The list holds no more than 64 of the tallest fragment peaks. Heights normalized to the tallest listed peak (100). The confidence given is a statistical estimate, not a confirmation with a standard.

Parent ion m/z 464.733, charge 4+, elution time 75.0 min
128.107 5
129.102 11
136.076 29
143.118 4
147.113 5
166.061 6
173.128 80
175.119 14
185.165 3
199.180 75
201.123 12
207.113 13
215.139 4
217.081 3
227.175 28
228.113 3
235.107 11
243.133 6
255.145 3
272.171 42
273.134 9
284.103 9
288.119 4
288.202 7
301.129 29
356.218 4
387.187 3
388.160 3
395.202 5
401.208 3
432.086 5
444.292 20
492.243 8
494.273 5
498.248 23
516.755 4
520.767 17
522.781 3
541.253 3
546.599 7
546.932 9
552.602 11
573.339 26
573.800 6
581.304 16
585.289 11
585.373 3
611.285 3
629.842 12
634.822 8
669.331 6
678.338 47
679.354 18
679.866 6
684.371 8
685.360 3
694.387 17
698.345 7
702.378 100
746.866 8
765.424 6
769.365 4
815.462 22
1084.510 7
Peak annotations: 175.119: y1, 272.171: y2, 698.345: y6, 520.767: y8++, 585.289: y9++, 634.822: y10++, 678.338: y11++, 746.866: y12++, 498.248: y12+++, 552.602: y13+++, 201.123: b2, 255.145: y2-NH3, 669.331: b6-H2O, 173.128: a2, 388.160: int YHS, 136.076: Y immonium
Interpretation: SLYHSVEWRPAEEPR
Match confidence: 99%
PTMs: none; Chemical formula: C83H122N24O25; Bond coverage: 9 of 14; Measured neutral mass: 1854.903 Da

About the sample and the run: The study covers Homo sapiens and Mus musculus. Proteolytic enzyme: trypsin. Acquisition instrument: Q Exactive.